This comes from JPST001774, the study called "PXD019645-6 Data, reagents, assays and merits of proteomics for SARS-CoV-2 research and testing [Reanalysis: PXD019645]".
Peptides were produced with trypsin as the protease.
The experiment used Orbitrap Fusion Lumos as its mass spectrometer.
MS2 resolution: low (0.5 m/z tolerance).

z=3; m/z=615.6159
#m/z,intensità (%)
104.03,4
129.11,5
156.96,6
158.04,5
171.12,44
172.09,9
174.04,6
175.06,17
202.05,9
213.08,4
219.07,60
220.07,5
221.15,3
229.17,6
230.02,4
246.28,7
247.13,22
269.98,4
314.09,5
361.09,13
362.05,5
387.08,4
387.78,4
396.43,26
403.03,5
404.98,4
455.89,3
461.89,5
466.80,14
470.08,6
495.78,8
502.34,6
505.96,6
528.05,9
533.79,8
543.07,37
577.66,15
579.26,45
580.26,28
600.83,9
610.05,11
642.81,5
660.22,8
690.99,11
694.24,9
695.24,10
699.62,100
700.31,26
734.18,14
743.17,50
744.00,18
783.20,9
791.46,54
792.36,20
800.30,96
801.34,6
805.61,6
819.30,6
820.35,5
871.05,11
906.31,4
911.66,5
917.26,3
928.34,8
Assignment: DMNSPTDRHPDGYLAR
Certainty: near certain, 99%
Elemental formula: C76H117N25O27S
Share of listed intensity explained: 56%
Cleavages seen: 10 of 15
Neutral mass: 1843.826 Da
Residues the ladder does not order: D1-M2, P5-D7, G12-L14
Fragment annotation: 175.06 (y1); 246.28 (y2); 579.26 (y5); 694.24 (y6); 791.46 (y7); 396.43 (y7(2+)); 928.34 (y8); 543.07 (y9(2+)); 699.62 (y12(2+)); 466.80 (y12(3+)); 495.78 (y13(3+)); 247.13 (b2); 361.09 (b3); 917.26 (b8); 219.07 (a2); 800.30 (b14(2+) or y14(2+)); 104.03 (imm(M)); 362.05 (b3 13C); 792.36 (y7 13C)